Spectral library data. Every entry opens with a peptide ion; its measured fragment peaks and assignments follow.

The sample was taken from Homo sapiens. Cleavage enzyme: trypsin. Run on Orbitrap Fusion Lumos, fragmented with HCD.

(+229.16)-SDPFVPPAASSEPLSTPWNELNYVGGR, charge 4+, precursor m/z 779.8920
[110.071,47]  [120.080,232](immonium F)  [125.071,45]  [136.075,116](immonium Y)
[159.091,59](immonium W)  [169.097,57](internal-PA)  [175.119,75](y1)  [178.319,263]
[178.339,174]  [183.149,58](internal-PL-CO)  [211.143,50](internal-PL)  [230.170,200](intact tag)
[256.144,83](internal-PW-CO)  [266.149,89](internal-PPA)  [280.165,65]  [284.139,151](internal-PW)
[289.162,172](y3)  [310.141,52]  [337.187,121](internal-PPAA)  [341.145,68]
[369.179,46]  [376.276,259]  [388.230,121](y4)  [398.182,54](internal-PWN)
[424.221,60](internal-PPAAS)  [425.167,88]  [432.229,395](b2)  [489.360,56]
[493.241,49]  [529.282,159](b3)  [546.382,237]  [551.298,64](y5)
[593.221,69]  [612.305,57]  [622.282,103]  [640.295,409]
[648.354,252](a4)  [652.822,139](y11++)  [665.338,221](y6)  [675.346,49]
[676.352,754](b4)  [677.423,152]  [686.853,540]  [717.323,73]
[747.425,399](a5)  [748.452,247]  [774.417,54]  [775.420,1000](b5)
[819.496,182]  [822.437,73]  [850.434,123]  [889.449,52](y8-H2O)
[907.463,189](y8)  [919.453,70]  [948.538,88]  [1002.490,51]
[1020.510,78]  [1021.506,298](y9)  [1038.512,60]  [1063.564,71]
[1207.595,144](y10)  [1275.647,161]  [1304.634,371](y11)  [1492.713,46](y13)
Probability: 99%

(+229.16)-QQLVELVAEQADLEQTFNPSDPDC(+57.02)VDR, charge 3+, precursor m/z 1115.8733
[110.071,92]  [120.081,73](immonium F)  [121.028,90]  [136.075,44]
[138.044,71]  [138.055,958]  [144.065,52]  [168.065,265]
[175.119,182](y1)  [178.323,696]  [178.342,101]  [179.032,51]
[183.148,54]  [186.076,193]  [197.043,56]  [201.086,55](internal-AE)
[204.086,587]  [208.641,44]  [230.171,187](intact tag)  [240.097,50]
[274.092,479]  [285.934,43]  [290.144,62](y2)  [292.104,94]
[310.178,59]  [315.130,59](internal-QAD)  [329.145,59](internal-AEQ)  [341.143,46]
[361.219,93]  [366.139,199]  [370.104,99]  [376.277,104]
[414.243,62]  [441.145,123]  [463.310,68]  [470.787,126]
[486.291,60](b2)  [520.321,232]  [530.720,52](y9++)  [549.246,236](y4)
[555.841,115]  [574.305,71]  [599.372,114](b3)  [692.306,50]
[698.440,180](b4)  [719.907,80]  [744.290,60](y6-NH3)  [761.325,1000](y6)
[820.514,173]  [827.483,412](b5)  [869.487,93]  [940.567,407](b6)
[1032.979,52]  [1039.635,523](b7)  [1060.437,456](y9)  [1066.589,141]
[1067.578,158]  [1110.669,277](b8)  [1139.586,73]  [1147.598,57]
[1174.484,166](y10)  [1239.710,182](b9)  [1240.689,63]  [1321.535,96](y11)
Probability: 99%

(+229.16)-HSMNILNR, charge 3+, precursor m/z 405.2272
[110.071,63](immonium H)  [143.081,37]  [158.092,75](y1-NH3)  [170.121,189]
[173.149,86]  [175.119,268](y1)  [175.156,53]  [178.334,69]
[183.112,34]  [184.118,147](b1++)  [185.165,39]  [186.152,49]
[188.159,61]  [200.139,102]  [213.637,77]  [218.629,39](b2-H2O++)
[227.141,42]  [227.634,170](b2++)  [230.170,957](intact tag)  [238.082,37]
[246.150,47]  [255.109,84]  [259.197,44]  [272.135,188](y2-NH3)
[279.159,42]  [287.192,126]  [289.162,139](y2)  [327.664,41]
[339.235,119](a1)  [350.178,58](b4++)  [367.229,467](b1)  [376.276,235]
[385.221,69](y3-NH3)  [402.247,293](y3)  [424.249,37]  [426.265,87](a2)
[434.260,131]  [436.251,151](b2-H2O)  [452.271,190]  [454.262,433](b2)
[487.997,35]  [488.324,36]  [488.667,59]  [495.274,39]
[497.284,40]  [504.373,55]  [515.331,133](y4)  [523.344,130]
[525.316,87]  [580.365,299]  [585.305,59](b3)  [612.346,76](y5-NH3)
[617.455,38]  [629.373,183](y5)  [635.379,59]  [637.386,66]
[640.339,36]  [651.398,102]  [652.402,866]  [654.412,1000]
[654.939,45]  [671.346,33](a4)  [681.348,49]  [699.343,127](b4)
Probability: 99%

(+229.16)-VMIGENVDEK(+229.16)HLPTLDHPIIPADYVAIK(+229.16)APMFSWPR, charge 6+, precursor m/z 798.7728
[110.071,261](immonium H)  [120.080,93](immonium F)  [136.075,333](immonium Y)  [178.319,148]
[183.149,223](internal-LP-CO)  [211.144,153](internal-LP)  [230.170,226](intact tag)  [284.124,162](internal-PAD)
[447.186,106](internal-PADY)  [460.279,94](b2)  [542.386,145](internal-AIK(+229.16))  [561.647,168]
[564.277,168](internal-PTLDH)  [570.981,380](b11+++)  [573.364,102](b3)  [597.825,154]
[608.674,339](b12+++)  [643.111,214]  [643.362,363]  [643.613,244]
[650.113,101]  [650.362,105]  [650.611,135]  [674.873,231](y9++)
[692.351,94](y5)  [731.414,295](y10++)  [746.419,111]  [749.412,122]
[750.745,517](b16+++)  [759.430,106](b5)  [766.935,788](y11++)  [774.423,81]
[787.097,282]  [787.435,704](b10++)  [796.430,478](b17+++)  [816.468,215](y12++)
[828.783,100](b18+++)  [855.969,200](b11++)  [857.152,103]  [857.477,200]
[866.479,274](b19+++)  [873.471,128](b6)  [887.499,101]  [894.844,106]
[898.001,219](y13++)  [898.503,323](y13++ M+1)  [904.171,293](b20+++)  [912.507,328](b12++)
[920.446,375](y7)  [948.522,151]  [955.518,170](y14++)  [988.870,119](y24+++)
[991.029,114](y15++)  [991.506,330]  [998.542,217](b23+++)  [1039.557,1000](y16++)
[1053.231,173]  [1087.586,111]  [1096.099,159](y17++)  [1125.610,179](b16++)
[1154.535,95]  [1155.533,105]  [1194.644,117]  [1201.160,87](y19++)
Probability: 99%

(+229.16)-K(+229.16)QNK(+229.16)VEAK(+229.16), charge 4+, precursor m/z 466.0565
[141.102,26]  [156.123,28]  [173.150,23]  [178.318,28]
[178.337,29]  [202.075,65]  [209.103,29]  [230.170,278](intact tag)
[237.167,33]  [280.221,74]  [294.218,36](b1++)  [344.250,28]
[376.276,94](y1)  [386.936,51]  [396.267,40](b4+++)  [415.269,31](b3++)
[419.958,39]  [429.293,35](b5+++)  [447.313,98](y2)  [461.801,55](precursor-NH3++++)
[462.052,52](precursor-NH3++++ M+1)  [462.974,23]  [472.306,79](b6+++)  [473.328,138]
[501.987,68]  [502.842,26]  [515.837,23]  [516.337,33]
[516.842,48](y5++)  [538.364,42]  [544.360,26]  [544.686,113]
[551.873,26]  [558.348,21](y3-H2O)  [562.690,23]  [563.025,56]
[563.358,73]  [565.870,28]  [568.698,343]  [569.031,650]
[569.367,1000]  [573.864,33](y6++)  [576.355,105](y3)  [579.034,28]
[579.366,32]  [594.908,42]  [629.391,28]  [630.393,40]
[637.895,47](y7++)  [641.419,59]  [674.414,25]  [675.420,89](y4)
[737.963,25]  [738.460,34]  [738.965,41]  [739.466,42]
[765.465,25]  [766.467,28]  [767.474,58]  [772.975,22]
[773.978,147]  [774.980,214]  [775.987,327]  [1395.840,27]
Probability: 99%

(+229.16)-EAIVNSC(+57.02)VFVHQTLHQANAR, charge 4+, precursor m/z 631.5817
[110.071,267](immonium H)  [120.080,121](immonium F)  [133.043,86](immonium C(cam))  [173.128,71]
[175.119,84](y1)  [178.323,169]  [214.118,69](internal-VN)  [230.170,263](intact tag)
[266.124,137](internal-HQ)  [348.681,67](y6++)  [359.213,83](b1)  [376.276,228]
[384.203,69](internal-FVH)  [394.237,96]  [413.235,71]  [422.244,61]
[430.250,471](b2)  [431.239,182](y4)  [466.276,80]  [489.361,107]
[510.771,62](y9-H2O++)  [511.263,80](y9-NH3++)  [515.339,120](a3)  [519.776,71](y9++)
[529.317,66]  [536.290,60]  [536.795,76]  [543.334,1000](b3)
[559.295,264](y5)  [560.397,233]  [570.787,97]  [579.305,72](y10-H2O++)
[588.305,466](y10++)  [610.374,111]  [615.137,73]  [615.387,275]
[615.637,216]  [625.696,68]  [637.838,117](y11++)  [642.402,635](b4)
[696.352,273](y6)  [711.373,289](y12++)  [713.439,67]  [714.441,126]
[716.483,75]  [756.445,209](b5)  [760.907,122](y13++)  [785.478,93]
[809.436,148](y7)  [822.396,66]  [825.464,102](b6-H2O)  [840.925,66](y14++)
[843.476,139](b6)  [868.500,72]  [869.009,110]  [884.439,101](y15++)
[899.522,69]  [910.483,379](y8)  [941.456,80](y16++)  [986.487,66](b7-NH3)
[1003.508,107](b7)  [1021.526,69](y9-NH3)  [1038.541,384](y9)  [1175.602,243](y10)
Probability: 99%